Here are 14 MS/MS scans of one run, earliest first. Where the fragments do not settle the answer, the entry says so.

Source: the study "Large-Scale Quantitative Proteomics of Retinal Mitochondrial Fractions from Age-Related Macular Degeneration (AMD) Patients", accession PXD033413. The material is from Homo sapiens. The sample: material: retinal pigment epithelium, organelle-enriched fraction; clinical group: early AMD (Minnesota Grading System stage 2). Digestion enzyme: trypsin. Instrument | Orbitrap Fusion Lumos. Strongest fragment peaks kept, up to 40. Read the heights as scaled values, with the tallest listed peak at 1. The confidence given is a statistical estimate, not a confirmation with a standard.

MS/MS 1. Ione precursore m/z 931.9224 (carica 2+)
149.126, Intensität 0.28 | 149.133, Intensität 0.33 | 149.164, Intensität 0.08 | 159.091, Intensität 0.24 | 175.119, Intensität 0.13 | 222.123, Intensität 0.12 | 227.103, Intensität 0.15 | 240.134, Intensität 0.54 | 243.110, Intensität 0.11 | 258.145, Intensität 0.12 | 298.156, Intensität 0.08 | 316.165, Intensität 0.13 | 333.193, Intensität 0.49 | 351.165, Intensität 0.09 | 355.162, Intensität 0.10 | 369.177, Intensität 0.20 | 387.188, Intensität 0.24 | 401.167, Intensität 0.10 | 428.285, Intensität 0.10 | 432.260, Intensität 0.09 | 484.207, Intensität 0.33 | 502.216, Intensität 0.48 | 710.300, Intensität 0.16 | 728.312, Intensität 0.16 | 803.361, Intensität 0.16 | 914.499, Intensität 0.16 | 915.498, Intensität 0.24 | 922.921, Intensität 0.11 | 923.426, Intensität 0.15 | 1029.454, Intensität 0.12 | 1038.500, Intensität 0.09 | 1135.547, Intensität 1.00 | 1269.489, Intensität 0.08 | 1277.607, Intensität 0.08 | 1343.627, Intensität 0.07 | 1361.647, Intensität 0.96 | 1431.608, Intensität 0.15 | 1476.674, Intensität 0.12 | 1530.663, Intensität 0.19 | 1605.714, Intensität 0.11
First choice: EKEDPEPSTD[Dehydrated]GTYVWK, probability 0.20; alternatively EKEDPEPSTDGT[Dehydrated]YVWK, probability 0.05; alternatively EKEDPEPST[Dehydrated]DGTYVWK, probability 0.05; alternatively EKEDPEPS[Dehydrated]TDGTYVWK, probability 0.05
Precursor neutral mass: 1861.830 Da
Fragment ions for the leading candidate: y2 (333.193), y3 (432.260), y9 (1038.500), y10 (1135.547), y12 (1361.647), y13 (1476.674), y14 (1605.714), y14++ (803.361), b2 (258.145), b3 (387.188), b4 (502.216), b6 (728.312), b13 (1431.608), b14 (1530.663), y2-NH3 (316.165), y12-H2O (1343.627), b2-H2O (240.134), b3-H2O (369.177), b4-H2O (484.207), b6-H2O (710.300), p-H2O++ (922.921), p-NH3++ (923.426), internal-PE (227.103), imm(W) (159.091)

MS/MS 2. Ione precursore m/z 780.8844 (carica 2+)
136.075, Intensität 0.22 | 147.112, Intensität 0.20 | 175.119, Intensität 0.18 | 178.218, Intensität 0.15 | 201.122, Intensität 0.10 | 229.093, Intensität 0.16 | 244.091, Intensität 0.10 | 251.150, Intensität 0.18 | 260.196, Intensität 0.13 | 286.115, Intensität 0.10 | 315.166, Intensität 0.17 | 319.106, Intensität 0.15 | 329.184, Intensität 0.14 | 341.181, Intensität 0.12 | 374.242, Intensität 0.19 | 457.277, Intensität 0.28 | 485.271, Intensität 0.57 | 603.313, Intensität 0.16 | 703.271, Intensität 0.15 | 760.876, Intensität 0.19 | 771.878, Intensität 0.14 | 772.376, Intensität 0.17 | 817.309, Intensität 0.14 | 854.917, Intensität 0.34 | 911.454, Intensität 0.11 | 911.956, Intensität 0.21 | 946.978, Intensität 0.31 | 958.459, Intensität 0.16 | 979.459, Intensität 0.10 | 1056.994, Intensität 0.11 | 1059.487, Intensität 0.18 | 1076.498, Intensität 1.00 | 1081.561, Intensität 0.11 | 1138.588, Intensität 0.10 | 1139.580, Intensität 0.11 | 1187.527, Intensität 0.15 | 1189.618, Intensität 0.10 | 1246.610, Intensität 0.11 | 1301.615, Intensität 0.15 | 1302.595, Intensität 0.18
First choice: KGEGLPNFDNN[Deamidated]NIK, probability 0.95
Formula: C67H105N19O24; Calculated mass: 1559.7580 Da; Intensity explained: 52%; Precursor neutral mass: 1559.754 Da; Residues the ladder does not order: K1-E3, G4-L5, N7-D9, N10-N11
Fragment ions: y1 (147.112), y2 (260.196), y3 (374.242), y5 (603.313), y8 (979.459), y9 (1076.498), y11 (1246.610), b3 (315.166), b5 (485.271), b9 (958.459), b11 (1187.527), y9-NH3 (1059.487), a5 (457.277), p-H2O++ (771.878), p-NH3++ (772.376), internal-GEG (244.091), internal-PNFDNN[Deamidated] (703.271)

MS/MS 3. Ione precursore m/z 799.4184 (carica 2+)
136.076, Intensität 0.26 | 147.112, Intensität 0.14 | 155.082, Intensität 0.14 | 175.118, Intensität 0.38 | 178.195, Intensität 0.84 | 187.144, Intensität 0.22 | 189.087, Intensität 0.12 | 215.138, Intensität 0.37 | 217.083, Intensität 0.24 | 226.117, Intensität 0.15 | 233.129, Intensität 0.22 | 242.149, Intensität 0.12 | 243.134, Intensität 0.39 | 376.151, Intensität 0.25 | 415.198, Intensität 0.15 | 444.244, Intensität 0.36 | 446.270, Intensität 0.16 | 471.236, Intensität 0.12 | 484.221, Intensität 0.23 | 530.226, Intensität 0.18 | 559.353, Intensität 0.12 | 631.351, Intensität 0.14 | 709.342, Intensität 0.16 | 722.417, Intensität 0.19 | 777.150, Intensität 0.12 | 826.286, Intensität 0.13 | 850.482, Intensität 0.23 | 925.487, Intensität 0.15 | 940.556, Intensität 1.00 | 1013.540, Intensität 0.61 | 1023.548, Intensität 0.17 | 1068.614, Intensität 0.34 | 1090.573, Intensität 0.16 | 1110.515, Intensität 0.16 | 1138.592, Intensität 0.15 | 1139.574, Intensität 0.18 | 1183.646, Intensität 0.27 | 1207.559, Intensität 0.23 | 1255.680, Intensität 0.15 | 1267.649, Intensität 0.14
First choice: PGPYDQPLVNTLQR, probability 0.90
Formula: C71H112N20O22; Calculated mass: 1596.8260 Da; Intensity explained: 31%; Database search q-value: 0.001; Precursor neutral mass: 1596.822 Da; Residues the ladder does not order: P1-G2, P3-Y4, P7-V9, N10-Q13
Fragment ions: y1 (175.118), y5 (631.351), y8 (940.556), y9 (1068.614), y10 (1183.646), b2 (155.082), b4 (415.198), b5 (530.226), internal-PYD (376.151), imm(Y) (136.076)

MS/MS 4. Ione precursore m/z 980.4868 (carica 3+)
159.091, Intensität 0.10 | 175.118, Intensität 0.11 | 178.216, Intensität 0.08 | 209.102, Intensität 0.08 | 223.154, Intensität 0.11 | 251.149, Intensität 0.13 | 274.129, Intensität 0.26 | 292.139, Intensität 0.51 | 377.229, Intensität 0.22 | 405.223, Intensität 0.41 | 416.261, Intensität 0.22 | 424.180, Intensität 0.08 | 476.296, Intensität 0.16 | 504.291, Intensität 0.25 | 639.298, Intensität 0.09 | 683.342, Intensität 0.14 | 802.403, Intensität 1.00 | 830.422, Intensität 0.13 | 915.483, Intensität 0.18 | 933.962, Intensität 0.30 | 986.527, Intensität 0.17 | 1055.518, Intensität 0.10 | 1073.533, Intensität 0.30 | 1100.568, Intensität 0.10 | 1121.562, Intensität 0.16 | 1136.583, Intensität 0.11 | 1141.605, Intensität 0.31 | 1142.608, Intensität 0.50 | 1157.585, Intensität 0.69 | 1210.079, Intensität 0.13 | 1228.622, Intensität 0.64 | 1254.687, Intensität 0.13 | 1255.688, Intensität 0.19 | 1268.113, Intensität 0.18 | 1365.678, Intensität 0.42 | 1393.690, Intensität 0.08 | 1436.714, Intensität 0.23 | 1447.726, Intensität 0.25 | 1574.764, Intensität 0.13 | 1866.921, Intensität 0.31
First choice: GPHLVQSD[Dehydrated]GTVPFWAHAGNAIPSSDQIR, probability 0.55; alternatively GPHLVQSDGT[Dehydrated]VPFWAHAGNAIPSSDQIR, probability 0.15; alternatively GPHLVQS[Dehydrated]DGTVPFWAHAGNAIPSSDQIR, probability 0.15
Precursor neutral mass: 2938.439 Da
Fragment ions for the leading candidate: y1 (175.118), y3 (416.261), y7 (802.403), y8 (915.483), y9 (986.527), y10 (1100.568), y11 (1157.585), y12 (1228.622), y13 (1365.678), y13++ (683.342), y14 (1436.714), y17 (1866.921), y17++ (933.962), y24++ (1268.113), b3 (292.139), b4 (405.223), b5 (504.291), b11 (1073.533), b15 (1574.764), y23-NH3++ (1210.079), b3-H2O (274.129), b11-H2O (1055.518), a4 (377.229), a5 (476.296), internal-AH (209.102), internal-HL-CO (223.154), internal-HL (251.149), internal-PFWAH (639.298), imm(W) (159.091)

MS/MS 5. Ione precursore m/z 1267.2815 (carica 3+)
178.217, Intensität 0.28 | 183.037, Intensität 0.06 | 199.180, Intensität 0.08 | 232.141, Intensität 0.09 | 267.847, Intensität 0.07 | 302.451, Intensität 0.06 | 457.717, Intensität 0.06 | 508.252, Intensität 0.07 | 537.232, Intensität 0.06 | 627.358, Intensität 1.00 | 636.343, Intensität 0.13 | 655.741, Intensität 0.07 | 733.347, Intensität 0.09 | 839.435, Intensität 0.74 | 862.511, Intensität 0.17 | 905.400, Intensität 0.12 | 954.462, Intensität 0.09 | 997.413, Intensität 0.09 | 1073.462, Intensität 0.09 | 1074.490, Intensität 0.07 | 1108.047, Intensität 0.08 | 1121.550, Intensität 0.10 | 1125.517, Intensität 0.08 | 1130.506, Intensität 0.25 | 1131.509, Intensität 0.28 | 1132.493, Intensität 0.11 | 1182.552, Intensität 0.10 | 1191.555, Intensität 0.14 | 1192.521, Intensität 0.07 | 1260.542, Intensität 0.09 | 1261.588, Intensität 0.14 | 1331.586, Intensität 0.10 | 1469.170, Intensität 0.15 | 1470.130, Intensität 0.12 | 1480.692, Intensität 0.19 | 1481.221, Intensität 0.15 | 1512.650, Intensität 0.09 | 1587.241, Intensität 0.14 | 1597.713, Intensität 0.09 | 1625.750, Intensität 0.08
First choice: ILPSVSHKPFESIDEGQVTHNWDEVDPDPNQLR via the M+1 peak, probability 0.60
Precursor neutral mass: 3798.823 Da (M+1 peak)
Fragment ions: y5 (627.358), y7 (839.435), y8 (954.462), y10 (1182.552), y13 (1597.713), y25++ (1469.170), y31+++ (1191.555), b8 (862.511), b26++ (1480.692), y12-H2O++ (733.347), a2 (199.180), internal-PSVSH (508.252), internal-PSVSHK (636.343)

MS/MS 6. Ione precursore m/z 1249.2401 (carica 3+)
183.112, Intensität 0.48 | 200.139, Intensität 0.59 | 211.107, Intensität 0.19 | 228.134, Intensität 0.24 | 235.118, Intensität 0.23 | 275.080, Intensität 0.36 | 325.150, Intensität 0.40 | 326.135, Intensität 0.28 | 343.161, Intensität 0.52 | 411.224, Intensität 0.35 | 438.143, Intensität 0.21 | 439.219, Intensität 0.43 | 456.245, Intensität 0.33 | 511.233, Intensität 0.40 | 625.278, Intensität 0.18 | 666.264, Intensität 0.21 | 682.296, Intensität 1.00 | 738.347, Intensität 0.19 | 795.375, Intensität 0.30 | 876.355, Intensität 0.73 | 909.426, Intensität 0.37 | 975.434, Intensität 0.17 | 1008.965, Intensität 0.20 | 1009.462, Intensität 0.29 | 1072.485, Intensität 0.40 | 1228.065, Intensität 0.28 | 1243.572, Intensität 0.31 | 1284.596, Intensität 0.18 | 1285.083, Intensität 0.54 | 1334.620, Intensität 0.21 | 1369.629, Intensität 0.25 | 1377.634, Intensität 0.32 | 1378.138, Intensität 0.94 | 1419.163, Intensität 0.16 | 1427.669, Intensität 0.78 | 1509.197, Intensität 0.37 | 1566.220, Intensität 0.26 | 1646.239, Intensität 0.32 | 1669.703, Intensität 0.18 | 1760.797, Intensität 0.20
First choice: QVDLC[Carbamidomethyl]NYVSVNGATAHPHIEND[Dehydrated]GTVYNIGNC[Carbamidomethyl]FGK, probability 0.25; alternatively QVDLC[Carbamidomethyl]NYVSVNGATAHPHIENDGT[Dehydrated]VYNIGNC[Carbamidomethyl]FGK, probability 0.10
Precursor neutral mass: 3744.698 Da
Fragment ions for the leading candidate: y4 (511.233), y5 (625.278), y6 (682.296), y7 (795.375), y8 (909.426), y9 (1072.485), y15 (1669.703), y18++ (1008.965), y24++ (1284.596), y26++ (1377.634), b2 (228.134), b3 (343.161), b4 (456.245), b26++ (1419.163), b2-NH3 (211.107), b3-H2O (325.150), b3-NH3 (326.135), b4-NH3 (439.219), b7-NH3 (876.355), b8-NH3 (975.434), a2 (200.139), p-NH3+++ (1243.572), internal-HP (235.118), internal-C[Carbamidomethyl]N (275.080), internal-C[Carbamidomethyl]NY (438.143), y18++ M+1 (1009.462), y26++ M+1 (1378.138)

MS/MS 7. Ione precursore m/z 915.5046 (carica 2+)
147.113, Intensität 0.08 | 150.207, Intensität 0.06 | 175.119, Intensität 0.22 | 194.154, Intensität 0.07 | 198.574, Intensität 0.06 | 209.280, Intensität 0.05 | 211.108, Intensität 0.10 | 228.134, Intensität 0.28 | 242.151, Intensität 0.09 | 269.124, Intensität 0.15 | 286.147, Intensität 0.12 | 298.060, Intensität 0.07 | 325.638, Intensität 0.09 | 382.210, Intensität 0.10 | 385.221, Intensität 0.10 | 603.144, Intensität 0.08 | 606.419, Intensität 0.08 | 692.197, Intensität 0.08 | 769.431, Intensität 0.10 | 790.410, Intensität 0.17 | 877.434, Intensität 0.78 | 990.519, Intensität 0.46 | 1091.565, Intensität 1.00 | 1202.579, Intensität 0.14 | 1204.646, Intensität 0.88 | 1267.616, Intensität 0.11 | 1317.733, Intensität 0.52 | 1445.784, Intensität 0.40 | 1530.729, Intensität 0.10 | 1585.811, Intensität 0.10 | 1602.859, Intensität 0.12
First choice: VQRQ[Deamidated]LLTLSSELSQAR, probability 0.65; alternatively VQ[Deamidated]RQLLTLSSELSQAR, probability 0.25
Precursor neutral mass: 1828.995 Da
Fragment ions for the leading candidate: y1 (175.119), y7 (790.410), y8 (877.434), y9 (990.519), y10 (1091.565), y11 (1204.646), y12 (1317.733), b2 (228.134), b2-NH3 (211.108)

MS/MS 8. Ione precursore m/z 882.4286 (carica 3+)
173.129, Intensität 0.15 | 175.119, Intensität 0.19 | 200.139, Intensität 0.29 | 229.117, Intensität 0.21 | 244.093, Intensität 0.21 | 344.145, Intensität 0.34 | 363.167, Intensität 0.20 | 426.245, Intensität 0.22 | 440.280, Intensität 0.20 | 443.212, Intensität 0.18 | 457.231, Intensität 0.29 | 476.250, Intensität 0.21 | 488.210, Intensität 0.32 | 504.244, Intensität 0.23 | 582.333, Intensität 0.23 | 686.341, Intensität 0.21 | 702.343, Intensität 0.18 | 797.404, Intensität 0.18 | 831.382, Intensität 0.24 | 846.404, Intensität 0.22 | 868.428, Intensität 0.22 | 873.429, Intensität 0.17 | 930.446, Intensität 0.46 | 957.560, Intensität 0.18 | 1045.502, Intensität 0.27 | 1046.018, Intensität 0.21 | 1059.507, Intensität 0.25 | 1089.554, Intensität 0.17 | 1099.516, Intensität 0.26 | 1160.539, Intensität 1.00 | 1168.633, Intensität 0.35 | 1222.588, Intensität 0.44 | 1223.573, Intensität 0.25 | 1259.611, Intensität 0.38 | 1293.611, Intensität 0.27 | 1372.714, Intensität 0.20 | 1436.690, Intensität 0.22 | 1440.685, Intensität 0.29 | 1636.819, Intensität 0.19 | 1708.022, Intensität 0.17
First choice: LDLDVPDSGPPVFAPSN[Deamidated]HVSEAQPR, probability 0.75; alternatively LDLDVPDSGPPVFAPSNHVSEAQ[Deamidated]PR, probability 0.10
Precursor neutral mass: 2644.264 Da
Fragment ions for the leading candidate: y1 (175.119), y11 (1222.588), y12 (1293.611), y13 (1440.685), y15 (1636.819), y20++ (1045.502), b2 (229.117), b4 (457.231), b18++ (930.446), internal-DLD (344.145), internal-DLDV (443.212)

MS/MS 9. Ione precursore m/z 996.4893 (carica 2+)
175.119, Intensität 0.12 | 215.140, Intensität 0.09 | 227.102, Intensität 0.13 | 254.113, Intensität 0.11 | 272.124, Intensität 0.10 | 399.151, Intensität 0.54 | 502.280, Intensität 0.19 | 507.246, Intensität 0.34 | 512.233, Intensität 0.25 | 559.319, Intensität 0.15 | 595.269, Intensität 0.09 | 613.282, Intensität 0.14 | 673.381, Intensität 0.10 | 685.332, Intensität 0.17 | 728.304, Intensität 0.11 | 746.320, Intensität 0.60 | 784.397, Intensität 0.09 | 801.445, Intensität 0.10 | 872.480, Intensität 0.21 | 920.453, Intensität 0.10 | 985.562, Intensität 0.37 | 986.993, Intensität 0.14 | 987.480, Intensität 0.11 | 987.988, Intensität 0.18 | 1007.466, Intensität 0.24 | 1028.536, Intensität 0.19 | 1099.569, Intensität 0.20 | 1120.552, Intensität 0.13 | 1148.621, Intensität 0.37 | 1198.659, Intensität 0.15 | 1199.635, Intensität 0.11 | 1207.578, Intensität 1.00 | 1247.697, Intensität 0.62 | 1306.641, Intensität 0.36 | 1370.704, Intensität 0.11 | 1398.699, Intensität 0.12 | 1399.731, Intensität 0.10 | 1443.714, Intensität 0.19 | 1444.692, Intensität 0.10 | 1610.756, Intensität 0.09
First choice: ELGFTHVSLSSEAMPMVR via the M+1 peak, probability 0.90
Formula: C86H139N23O27S2; Calculated mass: 1989.9652 Da; Intensity explained: 35%; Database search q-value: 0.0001; Precursor neutral mass: 1990.964 Da (M+1 peak); Residues the ladder does not order: E1-T5, S10-M14, P15-V17
Fragment ions: y1 (175.119), y4 (502.280), y9 (1007.466), y10 (1120.552), y11 (1207.578), y12 (1306.641), y13 (1443.714), b6 (685.332), b7 (784.397), a2 (215.140), p-H2O++ (986.993), p-NH3++ (987.480), p-NH3++ M+1 (987.988)

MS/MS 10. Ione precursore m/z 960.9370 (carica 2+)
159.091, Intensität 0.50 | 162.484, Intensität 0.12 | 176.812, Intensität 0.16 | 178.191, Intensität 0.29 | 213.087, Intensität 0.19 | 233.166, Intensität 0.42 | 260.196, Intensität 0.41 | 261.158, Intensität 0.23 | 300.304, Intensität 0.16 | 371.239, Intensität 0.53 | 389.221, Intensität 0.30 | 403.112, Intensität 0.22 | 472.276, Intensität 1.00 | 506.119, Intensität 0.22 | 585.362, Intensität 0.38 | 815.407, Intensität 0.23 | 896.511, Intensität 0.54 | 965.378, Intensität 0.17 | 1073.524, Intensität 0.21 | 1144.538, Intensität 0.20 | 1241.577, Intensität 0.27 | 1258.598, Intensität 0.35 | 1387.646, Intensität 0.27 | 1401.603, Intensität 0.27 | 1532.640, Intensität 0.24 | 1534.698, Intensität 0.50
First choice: FLQMC[Carbamidomethyl]N[Deamidated]DDPDVLPDLK, probability 0.95
Formula: C83H129N19O29S2; Calculated mass: 1919.8645 Da; Intensity explained: 53%; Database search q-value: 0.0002; Precursor neutral mass: 1919.859 Da; Residues the ladder does not order: F1-L2, N6-D8, P9-V11, P13-D14, L15-K16
Fragment ions: y2 (260.196), y4 (472.276), y5 (585.362), y8 (896.511), y11 (1241.577), y12 (1401.603), y13 (1532.640), b2 (261.158), b3 (389.221), a2 (233.166), internal-DP (213.087), internal-C[Carbamidomethyl]N[Deamidated]DD (506.119)

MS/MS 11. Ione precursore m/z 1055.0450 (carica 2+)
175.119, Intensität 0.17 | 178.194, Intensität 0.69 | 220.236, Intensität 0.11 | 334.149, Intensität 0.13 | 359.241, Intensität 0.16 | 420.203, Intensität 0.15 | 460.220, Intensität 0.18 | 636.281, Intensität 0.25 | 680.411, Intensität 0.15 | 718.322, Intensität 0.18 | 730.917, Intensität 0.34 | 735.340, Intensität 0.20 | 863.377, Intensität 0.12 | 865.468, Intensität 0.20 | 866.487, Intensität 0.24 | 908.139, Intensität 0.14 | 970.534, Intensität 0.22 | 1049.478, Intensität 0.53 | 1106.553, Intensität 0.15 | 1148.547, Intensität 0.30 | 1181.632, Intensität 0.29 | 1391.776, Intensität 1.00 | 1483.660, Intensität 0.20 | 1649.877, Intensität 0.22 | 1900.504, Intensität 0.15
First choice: PAYQGSNPISDIWAIHALR, probability 0.90
Formula: C96H145N27O27; Calculated mass: 2108.0803 Da; Intensity explained: 40%; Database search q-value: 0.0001; Precursor neutral mass: 2108.075 Da; Residues the ladder does not order: P1-Q4, G5-N7, P8-I9, S10-I12, A14-H16, A17-L18
Fragment ions: y1 (175.119), y3 (359.241), y6 (680.411), y7 (866.487), y10 (1181.632), y12 (1391.776), y15 (1649.877), b4 (460.220), b7 (718.322)

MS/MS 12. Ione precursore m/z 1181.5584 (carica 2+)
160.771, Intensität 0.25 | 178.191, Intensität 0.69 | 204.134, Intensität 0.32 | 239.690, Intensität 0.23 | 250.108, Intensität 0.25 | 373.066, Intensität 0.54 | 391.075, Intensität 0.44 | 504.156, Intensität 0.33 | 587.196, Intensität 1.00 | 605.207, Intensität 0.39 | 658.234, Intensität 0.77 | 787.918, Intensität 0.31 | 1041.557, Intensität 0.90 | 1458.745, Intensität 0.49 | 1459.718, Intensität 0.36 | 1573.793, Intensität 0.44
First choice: C[Pyro-carbamidomethyl]SC[Carbamidomethyl]LTALDMTGKPVYTLTYGK, probability 0.40
Precursor neutral mass: 2361.102 Da
Fragment ions: y2 (204.134), y9 (1041.557), y14 (1573.793), b3 (391.075), b4 (504.156), b5 (605.207), b3-H2O (373.066), b5-H2O (587.196), b6-H2O (658.234)

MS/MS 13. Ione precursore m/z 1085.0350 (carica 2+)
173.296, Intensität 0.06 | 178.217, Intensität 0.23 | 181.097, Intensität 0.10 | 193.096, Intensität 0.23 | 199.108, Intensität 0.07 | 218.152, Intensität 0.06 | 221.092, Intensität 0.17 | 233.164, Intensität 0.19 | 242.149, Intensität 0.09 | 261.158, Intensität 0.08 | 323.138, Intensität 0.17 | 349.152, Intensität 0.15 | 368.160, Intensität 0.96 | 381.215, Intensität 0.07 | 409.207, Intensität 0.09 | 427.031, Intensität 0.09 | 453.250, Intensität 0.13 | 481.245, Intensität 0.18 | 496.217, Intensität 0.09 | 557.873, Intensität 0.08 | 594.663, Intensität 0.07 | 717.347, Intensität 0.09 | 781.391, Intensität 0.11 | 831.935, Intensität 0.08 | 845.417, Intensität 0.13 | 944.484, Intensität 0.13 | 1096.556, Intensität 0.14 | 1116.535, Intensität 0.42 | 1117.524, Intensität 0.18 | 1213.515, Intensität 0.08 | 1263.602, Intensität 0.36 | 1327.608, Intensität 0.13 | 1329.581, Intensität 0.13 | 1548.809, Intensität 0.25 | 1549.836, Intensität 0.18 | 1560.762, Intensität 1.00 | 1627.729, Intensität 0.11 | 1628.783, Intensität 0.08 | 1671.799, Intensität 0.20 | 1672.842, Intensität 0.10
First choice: GYFIQPTVFGDVQD[Dehydrated]GMTIAK, probability 0.65; alternatively GYFIQPTVFGDVQDGMT[Dehydrated]IAK, probability 0.20
Precursor neutral mass: 2168.055 Da
Fragment ions for the leading candidate: y2 (218.152), y8 (845.417), y9 (944.484), y11 (1116.535), y12 (1263.602), y15 (1560.762), b2 (221.092), b3 (368.160), b4 (481.245), y16-NH3 (1671.799), a2 (193.096), a4 (453.250), internal-PT-H2O (181.097), internal-PT (199.108), internal-FI-CO (233.164), internal-IQ (242.149), internal-FI (261.158)

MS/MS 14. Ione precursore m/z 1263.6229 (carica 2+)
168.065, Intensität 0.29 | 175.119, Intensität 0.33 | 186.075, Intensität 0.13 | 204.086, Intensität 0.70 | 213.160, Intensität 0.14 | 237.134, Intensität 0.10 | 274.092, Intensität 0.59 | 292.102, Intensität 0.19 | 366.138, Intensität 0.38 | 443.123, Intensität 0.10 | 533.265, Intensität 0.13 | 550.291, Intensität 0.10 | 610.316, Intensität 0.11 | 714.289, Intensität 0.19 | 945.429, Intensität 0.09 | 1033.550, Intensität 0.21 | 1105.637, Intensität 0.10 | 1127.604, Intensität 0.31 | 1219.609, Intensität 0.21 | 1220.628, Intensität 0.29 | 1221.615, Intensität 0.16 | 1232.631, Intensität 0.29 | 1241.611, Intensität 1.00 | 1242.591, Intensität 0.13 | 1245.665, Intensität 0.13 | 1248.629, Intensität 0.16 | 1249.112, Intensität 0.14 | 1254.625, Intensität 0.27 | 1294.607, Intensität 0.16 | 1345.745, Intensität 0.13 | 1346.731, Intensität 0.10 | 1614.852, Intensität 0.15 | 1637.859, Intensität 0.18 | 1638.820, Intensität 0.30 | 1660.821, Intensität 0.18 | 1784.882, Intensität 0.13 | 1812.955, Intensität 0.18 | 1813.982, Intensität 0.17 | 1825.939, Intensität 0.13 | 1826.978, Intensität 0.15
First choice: C[Pyro-carbamidomethyl]ETSPRPTPATLPVAVWFGATER, probability 0.40
Precursor neutral mass: 2525.231 Da
Fragment ions: y1 (175.119), y5 (533.265), y11 (1232.631), y12 (1345.745), y15 (1614.852), y17 (1812.955), y19++ (1033.550), y21++ (1127.604), b6 (714.289), b12 (1294.607), b16 (1660.821), b4-H2O (443.123), p-H2O++ (1254.625)